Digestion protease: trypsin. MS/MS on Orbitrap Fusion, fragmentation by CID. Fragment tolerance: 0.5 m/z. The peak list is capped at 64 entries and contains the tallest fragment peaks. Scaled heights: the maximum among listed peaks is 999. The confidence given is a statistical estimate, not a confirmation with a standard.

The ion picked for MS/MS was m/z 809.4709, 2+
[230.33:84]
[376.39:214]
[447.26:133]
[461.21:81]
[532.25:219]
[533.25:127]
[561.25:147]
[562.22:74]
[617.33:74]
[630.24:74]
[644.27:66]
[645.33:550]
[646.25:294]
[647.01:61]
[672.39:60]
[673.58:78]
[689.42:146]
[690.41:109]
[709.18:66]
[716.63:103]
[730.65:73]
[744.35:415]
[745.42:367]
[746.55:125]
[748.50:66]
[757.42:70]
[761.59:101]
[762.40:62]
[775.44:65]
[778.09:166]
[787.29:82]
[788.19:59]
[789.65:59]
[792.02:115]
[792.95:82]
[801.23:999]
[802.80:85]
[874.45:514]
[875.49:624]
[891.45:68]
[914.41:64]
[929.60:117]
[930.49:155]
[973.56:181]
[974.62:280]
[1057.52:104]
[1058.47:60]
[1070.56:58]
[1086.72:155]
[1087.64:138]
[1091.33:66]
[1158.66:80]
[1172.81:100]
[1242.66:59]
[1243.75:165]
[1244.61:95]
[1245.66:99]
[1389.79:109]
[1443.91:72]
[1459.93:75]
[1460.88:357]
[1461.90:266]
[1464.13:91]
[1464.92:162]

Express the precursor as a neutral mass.
M = (m/z − 1.00728) × 2 = 1616.927 Da.

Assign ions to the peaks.
b5 at 645.33, y6 at 874.45, b6 at 744.35, b5 iso1 at 646.25, b4 at 532.25, y1 at 376.39, y7 at 973.56, y8 at 1086.72, y3 at 561.25, y4 at 689.42, y2 at 447.26, b8 at 929.60, b9 at 1057.52, b3 at 461.21, a5 at 617.33, b9 iso1 at 1058.47, y4-NH3 at 672.39, b11 at 1242.66

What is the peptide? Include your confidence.
1. (tmt)-GSSALVGQQNAK(tmt) | 99%

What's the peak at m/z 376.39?
The peak at m/z 376.39 comes from y1, that is, the last residue (K), charge 1+.